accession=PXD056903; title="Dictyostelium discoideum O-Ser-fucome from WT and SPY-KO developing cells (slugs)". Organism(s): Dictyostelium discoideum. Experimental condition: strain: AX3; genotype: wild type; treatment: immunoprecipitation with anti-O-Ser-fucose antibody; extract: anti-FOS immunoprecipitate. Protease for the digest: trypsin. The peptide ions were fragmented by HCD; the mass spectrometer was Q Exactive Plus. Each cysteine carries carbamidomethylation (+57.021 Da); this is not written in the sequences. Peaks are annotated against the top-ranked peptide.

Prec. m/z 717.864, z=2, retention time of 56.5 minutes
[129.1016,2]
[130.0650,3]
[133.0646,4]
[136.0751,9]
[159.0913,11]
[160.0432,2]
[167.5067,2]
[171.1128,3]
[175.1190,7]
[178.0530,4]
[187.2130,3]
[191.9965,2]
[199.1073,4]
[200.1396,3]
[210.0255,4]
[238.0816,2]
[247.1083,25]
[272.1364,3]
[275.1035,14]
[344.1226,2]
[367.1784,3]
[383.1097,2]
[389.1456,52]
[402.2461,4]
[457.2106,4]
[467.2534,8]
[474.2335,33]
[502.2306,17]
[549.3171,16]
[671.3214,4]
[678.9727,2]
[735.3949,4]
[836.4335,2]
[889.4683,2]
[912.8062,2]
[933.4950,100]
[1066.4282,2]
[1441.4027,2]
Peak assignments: y1 (175.1190); y3 (402.2461); y4 (549.3171); y5 (735.3949); y7 (933.4950); y7^2 (467.2534); b2 (275.1035); b3 (389.1456); b4 (502.2306); y2-17 (272.1364); a2 (247.1083); a4 (474.2335); int. PT-28 (171.1128); int. PT (199.1073); Imm-Y (136.0751); Imm-W (159.0913)
Peptide: (-17.03)-QYNIPTWFLNR (0.99)
Mods: cyclisation to pyroglutamate on the N-terminus
Monoisotopic mass: 1433.7092 Da
Backbone bonds with an ion: 7 of 10
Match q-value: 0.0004
From protein: Small ribosomal subunit protein uS13 (rps18, Q869U7)
Neutral mass: 1433.713 Da